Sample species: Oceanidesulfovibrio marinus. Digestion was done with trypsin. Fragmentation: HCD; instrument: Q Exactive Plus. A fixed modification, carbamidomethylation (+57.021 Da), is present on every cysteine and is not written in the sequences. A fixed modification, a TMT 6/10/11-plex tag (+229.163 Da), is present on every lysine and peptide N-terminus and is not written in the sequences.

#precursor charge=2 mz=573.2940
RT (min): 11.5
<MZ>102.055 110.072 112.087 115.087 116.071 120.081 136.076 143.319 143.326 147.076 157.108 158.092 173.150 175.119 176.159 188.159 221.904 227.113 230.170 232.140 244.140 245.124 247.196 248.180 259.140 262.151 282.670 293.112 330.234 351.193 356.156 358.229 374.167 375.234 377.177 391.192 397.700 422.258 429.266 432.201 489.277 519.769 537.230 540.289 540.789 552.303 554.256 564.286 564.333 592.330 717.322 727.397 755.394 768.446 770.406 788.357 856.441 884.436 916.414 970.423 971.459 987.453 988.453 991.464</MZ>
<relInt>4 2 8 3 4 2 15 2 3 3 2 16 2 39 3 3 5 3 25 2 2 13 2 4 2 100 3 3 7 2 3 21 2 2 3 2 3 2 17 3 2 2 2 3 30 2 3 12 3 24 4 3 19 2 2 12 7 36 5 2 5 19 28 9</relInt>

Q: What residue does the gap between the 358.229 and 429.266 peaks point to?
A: Gap: 71.037 | Match: alanine (A) | Residue mass: 71.037

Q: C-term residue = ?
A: R (arginine).

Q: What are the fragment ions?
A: 175.119 y1, 262.151 y2, 391.192 y3, 554.256 y4, 717.322 y5, 788.357 y6, 358.229 b1, 429.266 b2, 592.330 b3, 755.394 b4, 884.436 b5, 971.459 b6, 157.108 y1-H2O, 158.092 y1-NH3, 244.140 y2-H2O, 245.124 y2-NH3, 374.167 y3-NH3, 537.230 y4-NH3, 330.234 a1, 564.333 a3, 727.397 a4, 856.441 a5, 564.286 precursor-H2O^2+, 293.112 int(YE), 102.055 E immonium, 112.087 R-NH3 immonium, 136.076 Y immonium, 230.170 cleaved tag

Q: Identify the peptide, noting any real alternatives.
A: QAYYESR (confident, 99%)

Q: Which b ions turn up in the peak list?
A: b1, b2, b3, b4, b5 and b6.